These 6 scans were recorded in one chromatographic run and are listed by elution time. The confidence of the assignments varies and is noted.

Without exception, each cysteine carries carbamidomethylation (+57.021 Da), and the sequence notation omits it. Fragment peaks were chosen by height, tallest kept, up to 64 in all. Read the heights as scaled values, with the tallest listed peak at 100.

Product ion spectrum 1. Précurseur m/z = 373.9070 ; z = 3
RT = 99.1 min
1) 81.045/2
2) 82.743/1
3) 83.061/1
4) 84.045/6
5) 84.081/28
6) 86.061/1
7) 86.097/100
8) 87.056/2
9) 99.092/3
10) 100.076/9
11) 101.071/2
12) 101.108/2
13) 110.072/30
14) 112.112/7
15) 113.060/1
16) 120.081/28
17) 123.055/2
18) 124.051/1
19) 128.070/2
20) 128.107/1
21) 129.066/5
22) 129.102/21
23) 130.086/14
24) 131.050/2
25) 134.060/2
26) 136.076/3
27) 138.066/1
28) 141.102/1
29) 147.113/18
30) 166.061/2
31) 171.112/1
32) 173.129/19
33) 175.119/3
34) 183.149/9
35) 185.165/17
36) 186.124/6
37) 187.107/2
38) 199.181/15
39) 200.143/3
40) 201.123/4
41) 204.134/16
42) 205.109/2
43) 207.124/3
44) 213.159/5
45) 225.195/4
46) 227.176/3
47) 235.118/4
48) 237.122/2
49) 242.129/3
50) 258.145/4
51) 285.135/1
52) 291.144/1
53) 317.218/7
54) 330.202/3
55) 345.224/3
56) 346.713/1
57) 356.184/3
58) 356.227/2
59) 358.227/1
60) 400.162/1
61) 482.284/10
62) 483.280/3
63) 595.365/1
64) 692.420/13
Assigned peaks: 86.097 = imm L/I; 110.072 = imm H; 175.119 = y(1); 199.181 = a(2); 227.176 = b(2); 345.224 = y(3); 346.713 = y(6) 2+; 482.284 = y(4); 595.365 = y(5); 692.420 = y(6)
Sequence: LLSIPIHGIR picked at isotope +1
Match probability: 0.75
Next best: SLRLKFGLGK picked at isotope +1 (0.05)
Another sequence also explains some of the peaks.

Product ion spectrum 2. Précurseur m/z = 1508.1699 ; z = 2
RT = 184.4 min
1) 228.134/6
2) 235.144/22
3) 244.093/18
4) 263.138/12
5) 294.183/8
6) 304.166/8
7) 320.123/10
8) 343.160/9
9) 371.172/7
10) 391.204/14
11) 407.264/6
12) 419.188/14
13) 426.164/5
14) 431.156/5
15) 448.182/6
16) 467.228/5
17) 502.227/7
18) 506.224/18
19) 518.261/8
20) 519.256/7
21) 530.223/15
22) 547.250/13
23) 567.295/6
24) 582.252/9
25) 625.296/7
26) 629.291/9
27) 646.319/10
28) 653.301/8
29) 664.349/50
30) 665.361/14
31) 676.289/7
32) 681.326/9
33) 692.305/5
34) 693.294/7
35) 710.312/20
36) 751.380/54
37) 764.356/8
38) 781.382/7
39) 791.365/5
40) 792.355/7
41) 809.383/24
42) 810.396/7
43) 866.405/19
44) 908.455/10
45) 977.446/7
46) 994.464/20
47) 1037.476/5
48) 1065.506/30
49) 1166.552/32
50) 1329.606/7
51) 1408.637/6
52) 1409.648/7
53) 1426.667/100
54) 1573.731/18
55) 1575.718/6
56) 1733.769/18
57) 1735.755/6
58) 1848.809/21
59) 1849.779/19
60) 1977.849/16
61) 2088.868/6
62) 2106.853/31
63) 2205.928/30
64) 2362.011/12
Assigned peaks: 228.134 = int(VQ); 235.144 = a(2); 244.093 = int(QD); 263.138 = b(2); 294.183 = y(2); 304.166 = int(FGV); 320.123 = int(DFG); 343.160 = int(VQD); 371.172 = int(PCL); 391.204 = b(3); 407.264 = y(3); 448.182 = int(QDFG); 506.224 = b(4); 567.295 = y(4); 625.296 = a(5); 653.301 = b(5); 664.349 = y(5); 676.289 = int(PYTAQD); 692.305 = b(6)-H2O; 693.294 = b(6)-NH3; 710.312 = b(6); 751.380 = y(6); 781.382 = a(7); 791.365 = b(7)-H2O; 792.355 = b(7)-NH3; 809.383 = b(7); 866.405 = y(7); 908.455 = b(8); 977.446 = y(8)-NH3; 994.464 = y(8); 1037.476 = b(9); 1065.506 = y(9); 1166.552 = b(10); 1329.606 = y(11); 1408.637 = y(12)-H2O; 1409.648 = y(12)-NH3; 1426.667 = y(12); 1573.731 = y(13); 1733.769 = y(14); 1848.809 = b(15); 1977.849 = y(16); 2088.868 = y(17)-H2O; 2106.853 = y(17); 2205.928 = y(18); 2362.011 = y(20)
Sequence: YVQDFGVVEEDCFPYTAQDSPCLFK picked at isotope +1
Match probability: 0.99
Theoretical neutral mass: 3013.3150 Da
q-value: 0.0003

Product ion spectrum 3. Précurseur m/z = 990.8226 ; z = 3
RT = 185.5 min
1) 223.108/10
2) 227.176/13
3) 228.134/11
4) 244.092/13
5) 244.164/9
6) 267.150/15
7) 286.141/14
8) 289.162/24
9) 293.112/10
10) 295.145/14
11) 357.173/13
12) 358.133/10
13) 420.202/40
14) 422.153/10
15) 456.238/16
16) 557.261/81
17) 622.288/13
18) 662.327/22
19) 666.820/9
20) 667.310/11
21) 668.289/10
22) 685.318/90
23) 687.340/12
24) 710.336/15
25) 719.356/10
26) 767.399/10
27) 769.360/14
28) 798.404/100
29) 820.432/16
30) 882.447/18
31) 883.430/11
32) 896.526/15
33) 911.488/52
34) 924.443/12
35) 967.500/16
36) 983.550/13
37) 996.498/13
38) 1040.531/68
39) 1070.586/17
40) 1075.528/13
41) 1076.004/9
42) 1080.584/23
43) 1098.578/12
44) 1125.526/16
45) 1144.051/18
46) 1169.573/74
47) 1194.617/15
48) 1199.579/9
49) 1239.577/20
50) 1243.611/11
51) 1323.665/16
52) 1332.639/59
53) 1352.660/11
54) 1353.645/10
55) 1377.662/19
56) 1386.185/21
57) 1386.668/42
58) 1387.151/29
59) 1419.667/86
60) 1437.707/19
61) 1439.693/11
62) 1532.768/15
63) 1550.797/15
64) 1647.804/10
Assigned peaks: 227.176 = int(II); 228.134 = int(LN); 244.092 = int(NE); 286.141 = int(N[Deamidated]GL); 289.162 = y(2); 293.112 = int(YE); 358.133 = int(NEN); 420.202 = y(3); 422.153 = int(YEE); 557.261 = y(4); 666.820 = y(10) 2+; 668.289 = y(5)-NH3; 685.318 = y(5); 710.336 = y(11) 2+; 719.356 = b(13) 2+; 798.404 = y(6); 820.432 = b(8); 911.488 = y(7); 924.443 = y(23) 3+; 967.500 = b(9); 1040.531 = y(8); 1075.528 = y(17) 2+; 1080.584 = b(10); 1144.051 = y(18) 2+; 1169.573 = y(9); 1194.617 = b(11); 1243.611 = y(20) 2+; 1323.665 = b(12); 1332.639 = y(10); 1377.662 = y(23)-NH3 2+; 1419.667 = y(11); 1437.707 = b(13); 1532.768 = y(12); 1550.797 = b(14)
Sequence: VVN[Deamidated]GLAQHFLNENLSYEEIIQHMNR picked at isotope +1
Match probability: 0.90
Theoretical neutral mass: 2968.4501 Da

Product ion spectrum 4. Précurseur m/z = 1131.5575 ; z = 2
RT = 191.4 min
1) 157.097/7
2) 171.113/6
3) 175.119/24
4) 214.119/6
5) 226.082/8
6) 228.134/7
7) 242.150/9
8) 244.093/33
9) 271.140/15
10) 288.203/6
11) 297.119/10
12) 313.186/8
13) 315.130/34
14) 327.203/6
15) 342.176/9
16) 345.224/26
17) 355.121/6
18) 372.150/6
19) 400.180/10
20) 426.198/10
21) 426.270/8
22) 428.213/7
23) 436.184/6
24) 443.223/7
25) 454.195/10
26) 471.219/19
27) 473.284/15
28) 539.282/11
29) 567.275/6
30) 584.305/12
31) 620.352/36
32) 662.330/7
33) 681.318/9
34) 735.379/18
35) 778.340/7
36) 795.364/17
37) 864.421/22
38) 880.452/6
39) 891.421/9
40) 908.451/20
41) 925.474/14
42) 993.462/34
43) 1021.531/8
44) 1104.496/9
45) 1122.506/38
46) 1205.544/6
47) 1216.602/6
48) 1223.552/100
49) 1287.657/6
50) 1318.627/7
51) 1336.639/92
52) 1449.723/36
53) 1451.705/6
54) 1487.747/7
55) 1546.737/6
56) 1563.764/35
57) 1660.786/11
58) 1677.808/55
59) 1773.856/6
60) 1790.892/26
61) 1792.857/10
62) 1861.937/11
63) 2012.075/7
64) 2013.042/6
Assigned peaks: 157.097 = b(2); 171.113 = int(GL); 175.119 = y(1); 214.119 = int(VN); 226.082 = int(NE-H2O); 228.134 = int(LN); 244.093 = int(NE); 271.140 = b(3); 288.203 = y(2); 297.119 = int(NEA-H2O); 315.130 = int(NEA); 342.176 = int(LNN); 345.224 = y(3); 400.180 = b(4); 428.213 = int(NEAL); 443.223 = a(5); 454.195 = b(5)-NH3; 471.219 = b(5); 473.284 = y(4); 567.275 = b(6)-NH3; 584.305 = b(6); 620.352 = y(5); 681.318 = b(7)-NH3; 735.379 = y(6); 795.364 = b(8)-NH3; 864.421 = y(7); 908.451 = b(9)-NH3; 925.474 = b(9); 993.462 = y(8); 1021.531 = b(10)-NH3; 1104.496 = y(9)-H2O; 1122.506 = y(9); 1205.544 = y(10)-H2O; 1223.552 = y(10); 1318.627 = y(11)-H2O; 1336.639 = y(11); 1449.723 = y(12); 1546.737 = y(13)-NH3; 1563.764 = y(13); 1660.786 = y(14)-NH3; 1677.808 = y(14); 1773.856 = y(15)-NH3; 1790.892 = y(15); 1861.937 = y(16)
Sequence: GVNEALNNLLTEEEDFQGLR picked at isotope +1
Match probability: 0.99
Theoretical neutral mass: 2260.0972 Da
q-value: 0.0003

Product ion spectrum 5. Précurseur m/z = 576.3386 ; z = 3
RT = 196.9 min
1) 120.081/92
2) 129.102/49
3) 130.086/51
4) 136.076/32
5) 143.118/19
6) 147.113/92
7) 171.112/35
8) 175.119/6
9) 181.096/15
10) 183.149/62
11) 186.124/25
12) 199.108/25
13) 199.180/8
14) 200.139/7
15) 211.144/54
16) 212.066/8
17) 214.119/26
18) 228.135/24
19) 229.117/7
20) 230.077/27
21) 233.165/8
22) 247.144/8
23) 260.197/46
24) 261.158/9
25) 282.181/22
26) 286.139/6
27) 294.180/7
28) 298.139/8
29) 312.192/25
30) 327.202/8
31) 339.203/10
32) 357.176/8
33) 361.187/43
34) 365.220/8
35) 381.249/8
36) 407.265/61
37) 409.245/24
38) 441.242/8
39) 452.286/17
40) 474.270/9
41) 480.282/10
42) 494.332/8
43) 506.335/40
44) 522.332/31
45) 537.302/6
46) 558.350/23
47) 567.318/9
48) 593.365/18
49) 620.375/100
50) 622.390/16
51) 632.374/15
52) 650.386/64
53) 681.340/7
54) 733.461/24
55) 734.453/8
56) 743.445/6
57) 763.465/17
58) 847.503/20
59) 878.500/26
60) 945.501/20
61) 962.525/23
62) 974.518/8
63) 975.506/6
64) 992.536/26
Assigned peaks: 120.081 = imm F; 129.102 = y(1)-H2O; 130.086 = y(1)-NH3; 143.118 = int(GL-CO); 147.113 = y(1); 171.112 = int(GL); 181.096 = int(PT-H2O); 183.149 = a(2); 186.124 = int(NV-CO); 199.108 = int(PT); 200.139 = int(NI-CO); 211.144 = b(2); 214.119 = int(NV); 228.135 = int(NI); 229.117 = int(LD); 230.077 = int(DN); 233.165 = int(FL-CO); 247.144 = int(VF); 260.197 = y(2); 261.158 = int(FL); 282.181 = int(PIA); 286.139 = int(GLD); 294.180 = b(3)-H2O; 312.192 = b(3); 327.202 = int(INV); 339.203 = int(PIAG); 357.176 = int(AGLD); 361.187 = int(NVF); 381.249 = a(4); 407.265 = y(3); 409.245 = b(4); 441.242 = int(NINV); 452.286 = int(PIAGL); 474.270 = int(INVF); 480.282 = int(PTPIA); 494.332 = a(5); 506.335 = y(4); 522.332 = b(5); 537.302 = int(PTPIAG); 567.318 = int(PIAGLD); 593.365 = b(6); 620.375 = y(5); 622.390 = a(7); 632.374 = b(7)-H2O; 650.386 = b(7); 733.461 = y(6); 763.465 = b(8); 847.503 = y(7); 878.500 = b(9); 945.501 = y(8)-NH3; 962.525 = y(8); 974.518 = b(10)-H2O; 975.506 = b(10)-NH3; 992.536 = b(10)
Sequence: LPTPIAGLDNINVFLK picked at isotope +2
Match probability: 0.90
Next best: PLTPIAGLDNINVFLK picked at isotope +2 (0.05)
The order of two neighbouring residues is in doubt.
Theoretical neutral mass: 1723.9873 Da
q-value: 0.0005

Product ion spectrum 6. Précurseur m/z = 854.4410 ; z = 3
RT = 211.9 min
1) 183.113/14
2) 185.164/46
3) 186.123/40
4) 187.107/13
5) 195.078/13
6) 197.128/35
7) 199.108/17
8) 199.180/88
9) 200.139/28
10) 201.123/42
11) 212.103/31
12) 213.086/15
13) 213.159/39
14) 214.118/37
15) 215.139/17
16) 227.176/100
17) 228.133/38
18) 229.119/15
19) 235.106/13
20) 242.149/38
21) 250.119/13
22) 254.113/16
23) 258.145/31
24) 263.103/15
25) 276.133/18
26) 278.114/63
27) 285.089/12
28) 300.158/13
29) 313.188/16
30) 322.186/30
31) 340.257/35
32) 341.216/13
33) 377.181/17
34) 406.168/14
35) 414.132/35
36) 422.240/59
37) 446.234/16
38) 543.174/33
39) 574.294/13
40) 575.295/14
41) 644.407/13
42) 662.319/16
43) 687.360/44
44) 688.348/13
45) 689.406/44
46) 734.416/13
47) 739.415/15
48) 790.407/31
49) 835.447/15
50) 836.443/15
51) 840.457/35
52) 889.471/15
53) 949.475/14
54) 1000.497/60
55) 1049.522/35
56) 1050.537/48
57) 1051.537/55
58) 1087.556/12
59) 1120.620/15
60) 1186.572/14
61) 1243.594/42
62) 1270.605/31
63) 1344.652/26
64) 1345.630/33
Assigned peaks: 214.118 = int(GGV); 228.133 = int(IGG); 250.119 = a(2); 258.145 = y(2)-NH3; 278.114 = b(2); 341.216 = int(QLV); 377.181 = b(3); 422.240 = y(3); 739.415 = y(6); 790.407 = b(7); 840.457 = y(7); 889.471 = b(8); 1000.497 = y(8); 1186.572 = y(9); 1243.594 = y(10); 1344.652 = y(11)
Sequence: YNVATQLVIGGVTGWCTGFIFQK picked at isotope +2
Match probability: 0.99
Theoretical neutral mass: 2558.2992 Da
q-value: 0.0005

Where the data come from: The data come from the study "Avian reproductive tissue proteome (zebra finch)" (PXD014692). Sample: Taeniopygia guttata. The study characterises the germline-restricted chromosome (GRC) of the zebra finch and tests whether GRC-linked gene paralogs are translated. Testes from seven males and ovaries from two females were analysed by gel-fractionated shotgun proteomics, searching for peptides specific to GRC-linked versus autosomal paralogs. Sample details: run type: fraction series; extract: RIPA buffer protein extract, SDS-PAGE in-gel tryptic digest. Enzyme used for proteolysis: trypsin. The instrument in this experiment was Q Exactive; ions were fragmented by HCD.